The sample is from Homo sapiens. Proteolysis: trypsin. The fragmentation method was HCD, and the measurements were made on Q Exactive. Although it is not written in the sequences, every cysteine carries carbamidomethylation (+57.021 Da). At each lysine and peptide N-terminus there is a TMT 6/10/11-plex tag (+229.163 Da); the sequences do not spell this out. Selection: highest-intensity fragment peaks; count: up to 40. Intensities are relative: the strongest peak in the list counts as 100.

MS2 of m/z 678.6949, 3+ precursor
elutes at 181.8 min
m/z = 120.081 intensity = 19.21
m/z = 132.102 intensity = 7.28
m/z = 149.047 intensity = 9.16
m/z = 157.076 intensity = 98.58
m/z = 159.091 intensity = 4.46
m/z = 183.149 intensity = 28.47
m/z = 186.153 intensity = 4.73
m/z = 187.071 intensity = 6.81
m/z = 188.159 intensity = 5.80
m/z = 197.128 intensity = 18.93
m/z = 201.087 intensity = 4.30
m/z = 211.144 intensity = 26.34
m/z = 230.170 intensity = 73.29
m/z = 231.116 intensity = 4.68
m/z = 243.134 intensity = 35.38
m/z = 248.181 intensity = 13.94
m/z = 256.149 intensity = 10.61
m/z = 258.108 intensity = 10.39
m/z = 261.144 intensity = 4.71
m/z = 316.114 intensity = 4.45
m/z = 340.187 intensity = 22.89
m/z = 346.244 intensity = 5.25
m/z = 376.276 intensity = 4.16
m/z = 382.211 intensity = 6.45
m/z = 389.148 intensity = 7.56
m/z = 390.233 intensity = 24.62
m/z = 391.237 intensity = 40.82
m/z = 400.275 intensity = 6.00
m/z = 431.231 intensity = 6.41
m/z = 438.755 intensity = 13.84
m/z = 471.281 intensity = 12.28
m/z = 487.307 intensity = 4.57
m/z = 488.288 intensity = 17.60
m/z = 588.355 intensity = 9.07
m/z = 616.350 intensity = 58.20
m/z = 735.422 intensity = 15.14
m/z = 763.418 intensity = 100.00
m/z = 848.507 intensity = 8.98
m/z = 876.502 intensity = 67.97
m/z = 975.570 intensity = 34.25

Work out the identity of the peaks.
132.102 [y1 +I]; 261.144 [y2 +E]; 471.281 [y4 +PL]; 400.275 [b2 +GI]; 487.307 [b3 +S]; 616.350 [b4 +E]; 763.418 [b5 +F]; 876.502 [b6 +I]; 975.570 [b7 +V]; 243.134 [y2-H2O]; 588.355 [a4]; 735.422 [a5]; 848.507 [a6]; 183.149 [int. PL-CO]; 187.071 [int. AD]; 201.087 [int. AE]; 211.144 [int. PL]; 231.116 [int. VM]; 258.108 [int. AAD]; 316.114 [int. DAE]; 340.187 [int. EPL]; 389.148 [int. MAAD]; 120.081 [Imm-F]; 230.170 [tag ion]

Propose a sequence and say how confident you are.
1. GISEFIVMAADAEPLEI - 99%

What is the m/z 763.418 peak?
m/z 763.418 is identified as b5, representing the first 5 residues (GISEF), charge 1+.